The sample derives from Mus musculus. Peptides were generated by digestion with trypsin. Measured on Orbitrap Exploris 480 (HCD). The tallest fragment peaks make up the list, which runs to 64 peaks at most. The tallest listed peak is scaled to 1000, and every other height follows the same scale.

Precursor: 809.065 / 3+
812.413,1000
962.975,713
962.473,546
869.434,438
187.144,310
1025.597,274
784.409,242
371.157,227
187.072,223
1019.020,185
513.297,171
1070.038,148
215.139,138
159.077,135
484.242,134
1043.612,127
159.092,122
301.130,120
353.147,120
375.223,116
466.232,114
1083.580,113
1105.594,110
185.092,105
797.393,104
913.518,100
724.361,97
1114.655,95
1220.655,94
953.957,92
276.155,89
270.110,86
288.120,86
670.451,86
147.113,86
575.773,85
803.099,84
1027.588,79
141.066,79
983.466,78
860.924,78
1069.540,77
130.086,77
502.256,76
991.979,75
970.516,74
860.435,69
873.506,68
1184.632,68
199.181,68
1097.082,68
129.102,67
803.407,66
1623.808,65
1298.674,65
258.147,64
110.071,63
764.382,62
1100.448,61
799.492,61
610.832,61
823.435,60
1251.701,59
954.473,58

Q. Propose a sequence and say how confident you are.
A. GETTLWNPGCDHAGIATQVVVEK
ID confidence: high
Next best: none

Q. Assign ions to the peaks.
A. 147.113 is y1, 276.155 is y2, 375.223 is y3, 873.506 is y8, 1043.612 is y10, 1114.655 is y11, 1251.701 is y12, 1623.808 is y16, 812.413 is y16(2+), 869.434 is y17(2+), 962.473 is y18(2+), 1019.020 is y19(2+), 1069.540 is y20(2+), 187.072 is b2, 288.120 is b3, 502.256 is b5, 129.102 is y1-18, 130.086 is y1-17, 258.147 is y2-18, 1025.597 is y10-18, 803.407 is y16-18(2+), 860.435 is y17-18(2+), 860.924 is y17-17(2+), 953.957 is y18-17(2+), 270.110 is b3-18, 371.157 is b4-18, 484.242 is b5-18, 159.077 is a2, 187.144 is TL-28 internal, 215.139 is TL internal, 301.130 is WN internal, 110.071 is imm H, 159.092 is imm W, 962.975 is y18(2+) iso1, 1070.038 is y20(2+) iso1